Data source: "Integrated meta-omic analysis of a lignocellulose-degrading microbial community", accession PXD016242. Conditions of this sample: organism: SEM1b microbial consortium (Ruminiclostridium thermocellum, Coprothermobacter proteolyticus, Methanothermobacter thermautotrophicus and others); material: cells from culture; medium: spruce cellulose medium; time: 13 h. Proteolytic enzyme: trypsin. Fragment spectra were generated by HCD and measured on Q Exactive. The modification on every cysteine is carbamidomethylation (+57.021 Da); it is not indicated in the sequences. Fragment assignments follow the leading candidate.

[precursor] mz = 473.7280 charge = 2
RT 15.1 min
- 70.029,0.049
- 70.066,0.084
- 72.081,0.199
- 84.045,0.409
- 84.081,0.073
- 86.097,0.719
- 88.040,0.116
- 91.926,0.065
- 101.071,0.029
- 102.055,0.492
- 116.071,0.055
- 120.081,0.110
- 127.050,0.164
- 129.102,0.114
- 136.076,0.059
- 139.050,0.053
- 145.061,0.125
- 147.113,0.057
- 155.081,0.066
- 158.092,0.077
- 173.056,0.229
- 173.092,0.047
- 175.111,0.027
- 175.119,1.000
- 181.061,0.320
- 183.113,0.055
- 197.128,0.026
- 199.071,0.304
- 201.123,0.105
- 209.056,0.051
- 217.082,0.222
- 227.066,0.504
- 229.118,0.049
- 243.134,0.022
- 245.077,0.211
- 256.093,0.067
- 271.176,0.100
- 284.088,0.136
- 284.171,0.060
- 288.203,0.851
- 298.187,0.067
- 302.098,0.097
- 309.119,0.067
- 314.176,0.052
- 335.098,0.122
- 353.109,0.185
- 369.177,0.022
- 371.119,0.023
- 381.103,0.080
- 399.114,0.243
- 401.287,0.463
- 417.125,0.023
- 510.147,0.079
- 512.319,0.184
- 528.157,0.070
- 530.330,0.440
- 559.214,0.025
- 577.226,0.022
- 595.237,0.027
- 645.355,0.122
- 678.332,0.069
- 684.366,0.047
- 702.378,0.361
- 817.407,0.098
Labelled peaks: y1 = 175.119, y2 = 288.203, y3 = 401.287, y4 = 530.330, y5 = 645.355, y6 = 702.378, y7 = 817.407, b2 = 245.077, b3 = 302.098, b4 = 417.125, y1-NH3 = 158.092, y2-NH3 = 271.176, y4-H2O = 512.319, y5-H2O²⁺ = 314.176, y6-H2O = 684.366, b2-H2O = 227.066, b3-H2O = 284.088, b4-H2O = 399.114, b5-H2O = 528.157, a1 = 102.055, a2 = 217.082, internal DG-CO = 145.061, internal DG = 173.056, internal EI = 243.134, immonium E-H2O = 84.045, immonium L/I = 86.097, immonium D = 88.040
Peptide matches:
1. EDGDEILR, 99%
Theoretical neutral mass: 945.4403 Da
Error: +1.2 ppm
Share of listed intensity explained: 71%
Bond coverage: 7 of 7
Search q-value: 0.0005
Precursor neutral mass: 945.441 Da
Residues whose order the peaks leave open: none